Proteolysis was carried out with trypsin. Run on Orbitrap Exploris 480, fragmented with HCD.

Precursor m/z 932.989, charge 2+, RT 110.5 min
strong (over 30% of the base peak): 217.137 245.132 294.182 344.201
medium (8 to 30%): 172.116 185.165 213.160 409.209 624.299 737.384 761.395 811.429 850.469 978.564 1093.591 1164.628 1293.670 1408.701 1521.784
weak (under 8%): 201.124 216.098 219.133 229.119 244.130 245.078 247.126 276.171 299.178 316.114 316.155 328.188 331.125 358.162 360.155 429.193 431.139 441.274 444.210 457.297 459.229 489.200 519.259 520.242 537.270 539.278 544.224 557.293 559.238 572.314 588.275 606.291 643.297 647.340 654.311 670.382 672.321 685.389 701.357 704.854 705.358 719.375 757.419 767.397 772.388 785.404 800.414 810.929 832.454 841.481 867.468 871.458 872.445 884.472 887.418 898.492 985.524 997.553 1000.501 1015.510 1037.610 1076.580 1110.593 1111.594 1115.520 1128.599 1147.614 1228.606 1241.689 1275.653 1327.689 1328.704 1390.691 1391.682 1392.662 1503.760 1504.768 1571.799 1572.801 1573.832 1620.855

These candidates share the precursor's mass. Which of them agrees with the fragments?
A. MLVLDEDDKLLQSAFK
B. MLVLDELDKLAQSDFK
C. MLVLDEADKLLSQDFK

MLVLDEADKLLSQDFK, labeled C.

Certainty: 0.99
Annotation: {"294.182": "y(2)", "409.209": "y(3)", "537.270": "y(4)", "624.299": "y(5)", "737.384": "y(6)", "850.469": "y(7)", "978.564": "y(8)", "1093.591": "y(9)", "1164.628": "y(10)", "1293.670": "y(11)", "647.340": "y(11)^2", "1408.701": "y(12)", "704.854": "y(12)^2", "1521.784": "y(13)", "761.395": "y(13)^2", "1620.855": "y(14)", "810.929": "y(14)^2", "867.468": "y(15)^2", "245.132": "b(2)", "344.201": "b(3)", "572.314": "b(5)", "701.357": "b(6)", "772.388": "b(7)", "887.418": "b(8)", "1015.510": "b(9)", "1128.599": "b(10)", "1241.689": "b(11)", "1328.704": "b(12)", "1571.799": "b(14)", "276.171": "y(2)-H2O", "519.259": "y(4)-H2O", "520.242": "y(4)-NH3", "606.291": "y(5)-H2O", "719.375": "y(6)-H2O", "832.454": "y(7)-H2O", "1275.653": "y(11)-H2O", "1390.691": "y(12)-H2O", "1391.682": "y(12)-NH3", "1503.760": "y(13)-H2O", "1504.768": "y(13)-NH3", "1110.593": "b(10)-H2O", "217.137": "a(2)", "185.165": "LV-CO internal", "201.124": "LS internal", "213.160": "LV internal", "216.098": "SQ internal", "229.119": "LD internal", "244.130": "DK internal", "245.078": "DE internal", "316.114": "DEA internal", "328.188": "VLD internal", "331.125": "SQD internal", "358.162": "LDE internal", "431.139": "DEAD internal", "441.274": "LVLD internal", "444.210": "EADK internal", "705.358": "y(12)^2+i", "811.429": "y(14)^2+i", "1111.594": "b(10)-H2O+i", "1572.801": "b(14)+i"}